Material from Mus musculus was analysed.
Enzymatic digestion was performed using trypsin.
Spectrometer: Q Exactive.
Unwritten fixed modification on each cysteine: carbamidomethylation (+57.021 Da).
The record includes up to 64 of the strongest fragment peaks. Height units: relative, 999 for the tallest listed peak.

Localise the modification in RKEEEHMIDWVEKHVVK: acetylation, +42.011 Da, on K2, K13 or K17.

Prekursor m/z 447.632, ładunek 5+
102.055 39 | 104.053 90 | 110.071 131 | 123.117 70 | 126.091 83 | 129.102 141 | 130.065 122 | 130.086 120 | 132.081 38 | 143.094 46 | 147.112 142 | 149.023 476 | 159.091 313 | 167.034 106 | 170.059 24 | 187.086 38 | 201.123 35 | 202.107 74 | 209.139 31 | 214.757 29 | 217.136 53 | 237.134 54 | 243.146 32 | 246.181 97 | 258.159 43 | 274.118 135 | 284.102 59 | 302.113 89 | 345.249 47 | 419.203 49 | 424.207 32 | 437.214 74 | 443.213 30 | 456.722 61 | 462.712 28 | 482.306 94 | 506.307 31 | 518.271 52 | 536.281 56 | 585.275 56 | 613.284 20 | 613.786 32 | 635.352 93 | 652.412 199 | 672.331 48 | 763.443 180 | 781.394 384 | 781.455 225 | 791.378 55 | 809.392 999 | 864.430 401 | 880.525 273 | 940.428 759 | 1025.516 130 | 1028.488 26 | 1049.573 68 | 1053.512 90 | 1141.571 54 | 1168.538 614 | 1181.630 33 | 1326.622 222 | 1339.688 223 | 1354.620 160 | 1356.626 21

Agreement with y1 at 147.112, y2 at 246.181 and y4 at 482.306 is found for K13 but not for K17. b6 at 809.392, b7 at 940.428 and b9 at 1168.538 can be explained by K13 but not by K2. With the modification at K13, the peptide reads RKEEEHMIDWVEK[Acetyl]HVVK.

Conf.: almost certain, 99%
Fragment annotation:
mz,ion
102.055,E immonium
104.053,M immonium
110.071,H immonium
126.091,K(ac)-NH3 immonium
129.102,y1-H2O
130.086,y1-NH3
147.112,y1
159.091,W immonium
209.139,int(HV-CO)
237.134,int(HV)
246.181,y2
274.118,int(DW-CO)
302.113,int(DW)
345.249,y3
419.203,int(EK[Acetyl]H-H2O)
437.214,int(EK[Acetyl]H)
482.306,y4
506.307,int(K[Acetyl]HVV)
536.281,int(VEK[Acetyl]H)
652.412,y5
672.331,b5
763.443,y6-H2O
781.394,a6
781.455,y6
791.378,b6-H2O
809.392,b6
880.525,y7
940.428,b7
1025.516,a8
1049.573,y8-NH3
1053.512,b8
1168.538,b9
1181.630,y9
1326.622,a10
1354.620,b10